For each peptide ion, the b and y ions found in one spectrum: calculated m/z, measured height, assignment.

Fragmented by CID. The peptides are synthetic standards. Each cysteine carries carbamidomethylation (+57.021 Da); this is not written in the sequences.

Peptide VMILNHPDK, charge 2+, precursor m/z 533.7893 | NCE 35
231.116 → 36 <b(2)>
262.140 → 2 <y(2)>
344.200 → 15 <b(3)>
359.193 → 28 <y(3)>
418.735 → 52 <y(7)++>
457.284 → 3 <b(4)>
460.737 → 1 <b(8)++>
484.255 → 38 <y(8)++>
496.251 → 10 <y(4)>
571.327 → 2 <b(5)>
610.294 → 31 <y(5)>
708.386 → 25 <b(6)>
723.378 → 60 <y(6)>
805.439 → 2 <b(7)>
836.462 → 100 <y(7)>
920.466 → 6 <b(8)>
967.503 → 6 <y(8)>

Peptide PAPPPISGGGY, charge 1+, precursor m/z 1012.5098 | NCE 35
650.314 → 2 <y(7)>
660.372 → 1 <b(7)>
747.367 → 4 <y(8)>
831.436 → 1 <b(10)>
844.420 → 100 <y(9)>

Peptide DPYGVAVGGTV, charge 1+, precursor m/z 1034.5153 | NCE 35
503.282 → 4 <y(6)>
532.240 → 11 <b(5)>
603.277 → 34 <b(6)>
659.372 → 6 <y(8)>
702.346 → 100 <b(7)>
759.367 → 39 <b(8)>
816.389 → 29 <b(9)>
822.436 → 11 <y(9)>
917.436 → 69 <b(10)>

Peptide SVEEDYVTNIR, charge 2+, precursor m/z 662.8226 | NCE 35
187.108 → 1 <b(2)>
288.203 → 19 <y(2)>
316.150 → 8 <b(3)>
402.246 → 31 <y(3)>
445.193 → 10 <b(4)>
503.294 → 100 <y(4)>
505.251 → 2 <y(8)++>
560.220 → 28 <b(5)>
569.772 → 58 <y(9)++>
602.362 → 47 <y(5)>
619.307 → 7 <y(10)++>
723.283 → 18 <b(6)>
765.425 → 28 <y(6)>
822.352 → 38 <b(7)>
880.452 → 32 <y(7)>
923.399 → 15 <b(8)>
1009.495 → 30 <y(8)>
1037.442 → 12 <b(9)>
1138.537 → 39 <y(9)>
1150.526 → 12 <b(10)>